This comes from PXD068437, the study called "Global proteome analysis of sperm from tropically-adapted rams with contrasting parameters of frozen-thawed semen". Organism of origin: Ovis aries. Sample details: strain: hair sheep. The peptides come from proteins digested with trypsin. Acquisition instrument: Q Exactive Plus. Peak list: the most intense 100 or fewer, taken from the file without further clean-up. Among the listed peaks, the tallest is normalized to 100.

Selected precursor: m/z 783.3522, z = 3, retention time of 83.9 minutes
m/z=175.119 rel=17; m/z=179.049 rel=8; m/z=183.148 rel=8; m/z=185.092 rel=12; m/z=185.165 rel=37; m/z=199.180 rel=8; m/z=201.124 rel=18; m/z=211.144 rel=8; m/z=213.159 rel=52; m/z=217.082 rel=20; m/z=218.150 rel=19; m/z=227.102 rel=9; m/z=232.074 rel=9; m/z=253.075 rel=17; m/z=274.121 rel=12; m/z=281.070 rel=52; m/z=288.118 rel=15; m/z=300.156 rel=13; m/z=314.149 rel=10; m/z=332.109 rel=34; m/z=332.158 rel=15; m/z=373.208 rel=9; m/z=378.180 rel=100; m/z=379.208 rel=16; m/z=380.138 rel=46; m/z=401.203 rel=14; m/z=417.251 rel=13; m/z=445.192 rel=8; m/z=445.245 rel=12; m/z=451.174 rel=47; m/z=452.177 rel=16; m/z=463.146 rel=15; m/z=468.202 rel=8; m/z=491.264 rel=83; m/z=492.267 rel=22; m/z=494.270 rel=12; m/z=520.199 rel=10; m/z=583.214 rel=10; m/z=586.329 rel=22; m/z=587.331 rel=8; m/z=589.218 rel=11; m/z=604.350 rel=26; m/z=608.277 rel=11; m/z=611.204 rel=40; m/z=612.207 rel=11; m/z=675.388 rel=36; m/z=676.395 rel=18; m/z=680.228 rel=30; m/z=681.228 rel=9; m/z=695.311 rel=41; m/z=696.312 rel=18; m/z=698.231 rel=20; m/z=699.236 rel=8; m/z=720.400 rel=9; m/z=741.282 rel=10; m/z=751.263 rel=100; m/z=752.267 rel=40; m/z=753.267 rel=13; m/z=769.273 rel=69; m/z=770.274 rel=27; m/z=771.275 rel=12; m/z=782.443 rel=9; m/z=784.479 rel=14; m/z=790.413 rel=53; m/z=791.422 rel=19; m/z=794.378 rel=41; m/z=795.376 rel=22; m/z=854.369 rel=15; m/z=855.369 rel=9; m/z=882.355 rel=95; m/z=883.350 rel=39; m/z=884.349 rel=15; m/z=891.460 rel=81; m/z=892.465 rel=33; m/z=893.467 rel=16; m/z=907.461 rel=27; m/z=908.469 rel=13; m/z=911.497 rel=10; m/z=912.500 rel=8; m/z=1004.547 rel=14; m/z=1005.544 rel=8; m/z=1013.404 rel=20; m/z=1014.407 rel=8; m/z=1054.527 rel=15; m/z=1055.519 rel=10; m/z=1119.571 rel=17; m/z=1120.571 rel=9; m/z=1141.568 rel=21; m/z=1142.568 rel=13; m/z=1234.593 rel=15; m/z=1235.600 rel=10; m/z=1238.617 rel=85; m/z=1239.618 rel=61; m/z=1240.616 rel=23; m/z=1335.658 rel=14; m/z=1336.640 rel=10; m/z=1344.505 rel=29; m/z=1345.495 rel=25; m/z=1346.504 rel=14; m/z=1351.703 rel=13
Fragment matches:
218.150 → y2
378.180 → y3
491.264 → y4
604.350 → y5
675.388 → y6
790.413 → y7
891.460 → y8
1004.547 → y9
1119.571 → y10
1234.593 → y11
1335.658 → y12
281.070 → b2
380.138 → b3
451.174 → b4
611.204 → b5
698.231 → b6
769.273 → b7
882.355 → b8
1013.404 → b9
1344.505 → b12
201.124 → y2-NH3
494.270 → y9-NH3²⁺
217.082 → b4-H2O²⁺
680.228 → b6-H2O
751.263 → b7-H2O
253.075 → a2
583.214 → a5
741.282 → a7
854.369 → a8
232.074 → internal-AC(cam)
274.121 → internal-IC(cam)
288.118 → internal-TDA
300.156 → internal-DAI
332.109 → internal-TDD
401.203 → internal-LTDA
445.192 → internal-TDDL
463.146 → internal-MTDD
468.202 → internal-HVAC(cam)
452.177 → b4 M+1
492.267 → y4 M+1
612.207 → b5 M+1
676.395 → y6 M+1
681.228 → b6-H2O M+1
699.236 → b6 M+1
752.267 → b7-H2O M+1
753.267 → b7-H2O M+2
770.274 → b7 M+1
771.275 → b7 M+2
791.422 → y7 M+1
855.369 → a8 M+1
892.465 → y8 M+1
893.467 → y8 M+2
1005.544 → y9 M+1
1014.407 → b9 M+1
1120.571 → y10 M+1
1235.600 → y11 M+1
Top hit: C(pyrocam)HVAC(cam)SALMTDDLTDAIIC(cam)AK, 0.75; alternatively something unlisted, 0.25
Neutral mass: 2347.035 Da